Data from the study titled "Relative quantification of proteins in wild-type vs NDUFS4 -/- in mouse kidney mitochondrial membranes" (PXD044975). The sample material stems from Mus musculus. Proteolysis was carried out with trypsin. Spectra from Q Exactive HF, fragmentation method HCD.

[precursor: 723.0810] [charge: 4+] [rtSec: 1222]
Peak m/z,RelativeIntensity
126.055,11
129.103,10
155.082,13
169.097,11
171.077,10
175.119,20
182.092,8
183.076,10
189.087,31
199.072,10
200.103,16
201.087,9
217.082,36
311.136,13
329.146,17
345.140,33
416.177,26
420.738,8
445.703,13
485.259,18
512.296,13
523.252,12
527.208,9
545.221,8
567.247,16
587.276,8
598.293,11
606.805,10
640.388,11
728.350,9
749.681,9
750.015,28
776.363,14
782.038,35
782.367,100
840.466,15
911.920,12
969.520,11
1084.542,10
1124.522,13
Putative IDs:
1. SEQAEPPAAADTHEAGDQN(deam)EAEKSHLR | firm
Modifications: deamidation on N19
Precursor mass error: +4.8 ppm
Explained intensity: 78%
Bond coverage: 14 of 26
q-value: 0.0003
Protein match: Na(+)/H(+) exchange regulatory cofactor NHE-RF1 (Nherf1, P70441)
Peak labels:
y1 +R 175.119
y4 +SHL 512.296
y5 +K 640.388
y7 +AE 840.466
y7(2+) 420.738
y8 +E 969.520
y8(2+) 485.259
y9 +N(deam) 1084.542
y10(2+) +Q 606.805
y13(2+) +AGD 728.350
y16(2+) +THE 911.920
y21(2+) 1124.522
y21(3+) 750.015
y22(3+) +P 782.367
b2 +SE 217.082
b3 +Q 345.140
b4 +A 416.177
b5 +E 545.221
y10-NH3(2+) 598.293
b2-H2O 199.072
b5-H2O 527.208
a2 189.087
int. PA 169.097
int. AE-H2O 183.076
int. QA 200.103
int. AE 201.087
int. EQA-H2O 311.136
int. EQA 329.146
int. PPAAAD 523.252